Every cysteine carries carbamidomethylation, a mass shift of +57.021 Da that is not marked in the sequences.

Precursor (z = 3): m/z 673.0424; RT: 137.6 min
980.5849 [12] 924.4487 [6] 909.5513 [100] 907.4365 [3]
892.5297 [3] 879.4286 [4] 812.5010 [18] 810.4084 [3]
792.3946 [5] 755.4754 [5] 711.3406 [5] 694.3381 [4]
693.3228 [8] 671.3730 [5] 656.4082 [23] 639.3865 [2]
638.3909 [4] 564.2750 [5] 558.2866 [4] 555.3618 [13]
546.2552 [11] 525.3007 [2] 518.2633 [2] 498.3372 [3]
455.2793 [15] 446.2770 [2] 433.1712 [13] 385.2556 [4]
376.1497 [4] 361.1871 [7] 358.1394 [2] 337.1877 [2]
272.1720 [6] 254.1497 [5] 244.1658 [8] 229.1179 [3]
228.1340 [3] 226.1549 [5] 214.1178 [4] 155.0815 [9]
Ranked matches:
1. ETYGLFVNIAPGVTGLLPR - 99%
Modifications: none
Elemental formula: C94H149N23O26
Theoretical neutral mass: 2016.1044 Da
Precursor mass error: +0.5 ppm
Share of listed intensity explained: 88%
Protein: 30S ribosomal protein S1 (B9G79_12765, A0A1Z3NA98)
Position in protein: 307-325
Species: Bdellovibrio bacteriovorus
Measured neutral mass: 2016.105 Da
Assignments:
272.1720 → y_2+
385.2556 → y_3+
498.3372 → y_4+
555.3618 → y_5+
656.4082 → y_6+
755.4754 → y_7+
812.5010 → y_8+
909.5513 → y_9+
455.2793 → y_9++
980.5849 → y_10+
564.2750 → b_5+
711.3406 → b_6+
810.4084 → b_7+
924.4487 → b_8+
638.3909 → y_6-H2O+
639.3865 → y_6-NH3+
892.5297 → y_9-NH3+
446.2770 → y_9-H2O++
376.1497 → b_3-H2O+
433.1712 → b_4-H2O+
546.2552 → b_5-H2O+
693.3228 → b_6-H2O+
792.3946 → b_7-H2O+
155.0815 → PG internal
214.1178 → VN internal
228.1340 → NI internal
254.1497 → PGV internal
361.1871 → FVN internal
525.3007 → PGVTGL internal

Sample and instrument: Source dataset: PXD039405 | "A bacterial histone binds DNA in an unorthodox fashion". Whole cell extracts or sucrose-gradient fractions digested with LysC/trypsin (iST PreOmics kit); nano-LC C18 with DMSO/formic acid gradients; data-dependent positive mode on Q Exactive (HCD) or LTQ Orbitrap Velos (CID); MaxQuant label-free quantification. Experimental condition: organism: Bdellovibrio bacteriovorus; material: cells; extract: whole cell extract; method: Q Exactive, HCD, 120 min gradient. Enzyme used for proteolysis: trypsin. Frag. method: HCD.